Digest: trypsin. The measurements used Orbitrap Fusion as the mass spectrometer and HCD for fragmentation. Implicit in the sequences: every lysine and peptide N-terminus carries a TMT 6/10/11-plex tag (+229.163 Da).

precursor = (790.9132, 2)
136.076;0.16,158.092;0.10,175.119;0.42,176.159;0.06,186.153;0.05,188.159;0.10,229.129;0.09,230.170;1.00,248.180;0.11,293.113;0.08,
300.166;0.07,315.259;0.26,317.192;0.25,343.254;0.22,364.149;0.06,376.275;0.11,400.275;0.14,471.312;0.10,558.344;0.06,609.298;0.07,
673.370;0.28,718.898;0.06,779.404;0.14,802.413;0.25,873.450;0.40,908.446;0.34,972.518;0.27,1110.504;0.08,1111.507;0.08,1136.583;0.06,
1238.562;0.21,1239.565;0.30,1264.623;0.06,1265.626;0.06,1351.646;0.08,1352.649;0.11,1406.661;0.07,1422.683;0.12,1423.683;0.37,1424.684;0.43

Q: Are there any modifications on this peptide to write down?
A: No, none.

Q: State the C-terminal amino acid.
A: That is arginine (R).

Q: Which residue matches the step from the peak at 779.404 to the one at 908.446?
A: Peak-to-peak difference 129.042; matches glutamate (E), residue mass 129.043.

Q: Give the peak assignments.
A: 175.119 y1 +R; 317.192 y3 +AA; 609.298 y5 +YE; 779.404 y7 +AV; 908.446 y8 +E; 1110.504 y10 +SD; 1238.562 y12 +GA; 343.254 b1 +L; 400.275 b2 +G; 471.312 b3 +A; 558.344 b4 +S; 673.370 b5 +D; 802.413 b6 +E; 873.450 b7 +A; 972.518 b8 +V; 1264.623 b10 +YE; 158.092 y1-NH3; 229.129 y2-NH3; 300.166 y3-NH3; 315.259 a1; 293.113 int. YE; 364.149 int. YEA; 136.076 immonium Y; 230.170 cleaved tag; 1111.507 y10 isotope; 1239.565 y12 isotope; 1265.626 b10 isotope

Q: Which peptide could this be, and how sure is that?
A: LGASDEAVYEAAR
Match probability: 0.99

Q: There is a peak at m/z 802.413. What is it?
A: What appears at m/z 802.413 is b6, namely the first 6 residues (LGASDE), charge 1+.

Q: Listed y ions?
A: y1, y3, y5, y7, y8, y10 and y12.

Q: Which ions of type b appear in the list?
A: b1, b2, b3, b4, b5, b6, b7, b8 and b10.